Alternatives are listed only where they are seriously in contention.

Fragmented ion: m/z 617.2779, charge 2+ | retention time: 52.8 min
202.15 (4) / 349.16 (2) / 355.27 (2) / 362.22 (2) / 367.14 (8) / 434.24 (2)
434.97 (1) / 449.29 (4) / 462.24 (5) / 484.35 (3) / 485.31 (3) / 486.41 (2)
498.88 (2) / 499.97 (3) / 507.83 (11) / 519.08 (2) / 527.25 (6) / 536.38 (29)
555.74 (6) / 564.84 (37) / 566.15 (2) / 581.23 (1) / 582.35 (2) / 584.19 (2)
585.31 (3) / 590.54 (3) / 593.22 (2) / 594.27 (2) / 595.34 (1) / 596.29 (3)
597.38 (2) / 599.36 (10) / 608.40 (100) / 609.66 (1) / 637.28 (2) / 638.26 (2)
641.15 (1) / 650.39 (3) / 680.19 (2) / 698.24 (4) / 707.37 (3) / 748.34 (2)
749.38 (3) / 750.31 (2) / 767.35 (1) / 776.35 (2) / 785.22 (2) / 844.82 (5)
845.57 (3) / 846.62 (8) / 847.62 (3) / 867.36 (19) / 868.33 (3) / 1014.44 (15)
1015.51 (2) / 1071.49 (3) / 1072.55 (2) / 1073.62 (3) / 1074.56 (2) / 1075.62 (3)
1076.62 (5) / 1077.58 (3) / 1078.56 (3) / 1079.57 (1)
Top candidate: [+304.2071]-GSSGGGC[+57.0215]FGGS
Confidence: 0.99
Lower-ranked matches: none
Modified residues: a TMTpro tag on the N-terminus and carbamidomethylation on C7
Elemental formula: C43[13C]7H77N13[15N]2O19S
Calculated mass: 1232.5416 Da
Explained intensity: 56%
Source protein: Keratin, type I cytoskeletal 10 (KRT10, P13645)
Species: Homo sapiens
Neutral mass: 1232.541 Da
Termini: one end was not made by the enzyme
Peak labels: y(3)-H2O 202.15, y(4)-H2O 349.16, y(4) 367.14, b(2) 449.29, y(5) 527.25, b(3) 536.38, y(6) 584.19, b(4) 593.22, p-H2O 2+ 608.40, b(5) 650.39, y(8) 698.24, b(6) 707.37, y(9) 785.22, b(7) 867.36, b(7) 13C 868.33, b(8) 1014.44, b(8) 13C 1015.51, b(9) 1071.49, b(9) 13C 1072.55

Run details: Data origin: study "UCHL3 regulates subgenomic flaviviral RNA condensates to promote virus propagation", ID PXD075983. Source organism: Homo sapiens. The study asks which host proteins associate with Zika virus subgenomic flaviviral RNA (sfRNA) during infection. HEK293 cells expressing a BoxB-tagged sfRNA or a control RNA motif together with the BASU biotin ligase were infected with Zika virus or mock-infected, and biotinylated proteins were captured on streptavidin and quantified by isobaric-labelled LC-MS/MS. Experimental condition: strain: HEK293; material: streptavidin pulldown of cell lysate; extract: biotinylated proteins (BASU proximity labelling, streptavidin enrichment); mixed conditions: ZIKV sfRNA-BoxB or control RNA motif, Zika virus or mock infection. The protease used was trypsin. Instrument used: Q Exactive HF. Fragmentation used: CID. Expect fragment mass errors of up to 0.5 m/z.